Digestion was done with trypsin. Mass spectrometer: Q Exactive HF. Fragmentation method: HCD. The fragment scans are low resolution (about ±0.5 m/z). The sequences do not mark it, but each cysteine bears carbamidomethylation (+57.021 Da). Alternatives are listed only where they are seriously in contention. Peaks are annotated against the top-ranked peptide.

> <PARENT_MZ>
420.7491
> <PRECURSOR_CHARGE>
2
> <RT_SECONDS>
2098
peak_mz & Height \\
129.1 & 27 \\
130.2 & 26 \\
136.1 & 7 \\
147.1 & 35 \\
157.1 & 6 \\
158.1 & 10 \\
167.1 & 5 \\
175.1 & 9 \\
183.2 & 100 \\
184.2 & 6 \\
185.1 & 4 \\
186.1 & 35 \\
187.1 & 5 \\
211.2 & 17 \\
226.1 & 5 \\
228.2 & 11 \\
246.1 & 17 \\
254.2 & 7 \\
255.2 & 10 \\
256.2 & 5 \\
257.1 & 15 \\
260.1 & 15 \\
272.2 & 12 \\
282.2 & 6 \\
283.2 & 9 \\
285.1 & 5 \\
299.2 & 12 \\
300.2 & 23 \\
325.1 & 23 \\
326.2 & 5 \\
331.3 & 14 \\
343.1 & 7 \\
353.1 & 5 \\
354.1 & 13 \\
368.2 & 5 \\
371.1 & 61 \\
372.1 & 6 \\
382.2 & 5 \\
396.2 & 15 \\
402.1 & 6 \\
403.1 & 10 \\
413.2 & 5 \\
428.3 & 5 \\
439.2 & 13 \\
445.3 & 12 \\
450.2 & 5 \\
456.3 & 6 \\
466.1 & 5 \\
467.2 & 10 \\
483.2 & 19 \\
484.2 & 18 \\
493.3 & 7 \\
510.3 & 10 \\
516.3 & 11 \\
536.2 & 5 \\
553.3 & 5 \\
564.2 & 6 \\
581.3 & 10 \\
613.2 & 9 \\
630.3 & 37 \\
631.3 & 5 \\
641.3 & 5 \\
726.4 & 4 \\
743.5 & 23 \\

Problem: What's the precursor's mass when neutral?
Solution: The m/z less the proton mass (1.00728), all multiplied by 2, is 839.484 Da.

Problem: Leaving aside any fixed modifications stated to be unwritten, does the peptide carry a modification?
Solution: Negative.

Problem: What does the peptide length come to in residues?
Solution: Number of residues: 8.

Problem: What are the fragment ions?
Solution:
- 147.1: y(1) +K
- 260.1: y(2) +I
- 331.3: y(3) +A
- 445.3: y(4) +N
- 516.3: y(5) +A
- 630.3: y(6) +N
- 743.5: y(7) +I
- 211.2: b(2) +PI
- 325.1: b(3) +N
- 396.2: b(4) +A
- 510.3: b(5) +N
- 581.3: b(6) +A
- 129.1: y(1)-H2O
- 428.3: y(4)-NH3
- 726.4: y(7)-NH3
- 493.3: b(5)-NH3
- 564.2: b(6)-NH3
- 183.2: a(2)
- 368.2: a(4)
- 553.3: a(6)
- 631.3: y(6) 13C

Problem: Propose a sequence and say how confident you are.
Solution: PINANAIK (secure, 99%)

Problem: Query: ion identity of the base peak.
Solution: The peak at m/z 183.2 belongs to a(2), i.e. the first 2 residues (PI), charge 1+, minus CO.

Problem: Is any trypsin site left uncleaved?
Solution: There are none.